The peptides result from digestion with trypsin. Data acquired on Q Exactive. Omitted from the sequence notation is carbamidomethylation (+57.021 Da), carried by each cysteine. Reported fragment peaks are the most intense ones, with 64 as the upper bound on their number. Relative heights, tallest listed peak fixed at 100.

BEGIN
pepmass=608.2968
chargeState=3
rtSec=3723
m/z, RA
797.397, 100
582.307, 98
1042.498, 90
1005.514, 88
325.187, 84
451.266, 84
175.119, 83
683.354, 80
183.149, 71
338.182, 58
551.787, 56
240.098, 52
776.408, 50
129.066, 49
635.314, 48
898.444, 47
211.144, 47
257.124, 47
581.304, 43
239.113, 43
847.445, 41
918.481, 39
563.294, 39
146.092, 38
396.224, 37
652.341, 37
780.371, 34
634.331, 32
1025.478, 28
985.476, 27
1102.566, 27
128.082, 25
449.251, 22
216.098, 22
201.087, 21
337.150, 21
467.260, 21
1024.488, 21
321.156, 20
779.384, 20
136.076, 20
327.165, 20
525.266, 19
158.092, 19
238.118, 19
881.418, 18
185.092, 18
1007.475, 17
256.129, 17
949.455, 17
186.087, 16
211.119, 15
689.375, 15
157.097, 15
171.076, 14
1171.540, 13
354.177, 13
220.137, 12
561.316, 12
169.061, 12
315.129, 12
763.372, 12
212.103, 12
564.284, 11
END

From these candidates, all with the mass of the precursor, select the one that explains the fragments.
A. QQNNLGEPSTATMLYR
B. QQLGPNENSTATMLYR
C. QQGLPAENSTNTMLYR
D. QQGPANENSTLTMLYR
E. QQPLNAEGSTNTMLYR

Candidate E.

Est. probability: 0.99
Ion assignments:
- 175.119: y1 +R
- 338.182: y2 +Y
- 451.266: y3 +L
- 582.307: y4 +M
- 683.354: y5 +T
- 797.397: y6 +N
- 898.444: y7 +T
- 985.476: y8 +S
- 1042.498: y9 +G
- 1171.540: y10 +E
- 257.124: b2 +QQ
- 354.177: b3 +P
- 467.260: b4 +L
- 581.304: b5 +N
- 652.341: b6 +A
- 158.092: y1-NH3
- 321.156: y2-NH3
- 779.384: y6-H2O
- 780.371: y6-NH3
- 881.418: y7-NH3
- 1024.488: y9-H2O
- 1025.478: y9-NH3
- 239.113: b2-H2O
- 240.098: b2-NH3
- 337.150: b3-NH3
- 449.251: b4-H2O
- 563.294: b5-H2O
- 634.331: b6-H2O
- 635.314: b6-NH3
- 763.372: b7-H2O
- 183.149: internal PL-CO
- 186.087: internal NA
- 201.087: internal AE
- 211.144: internal PL
- 216.098: internal TN
- 315.129: internal NAE
- 325.187: internal PLN
- 396.224: internal PLNA
- 525.266: internal PLNAE
- 136.076: Imm-Y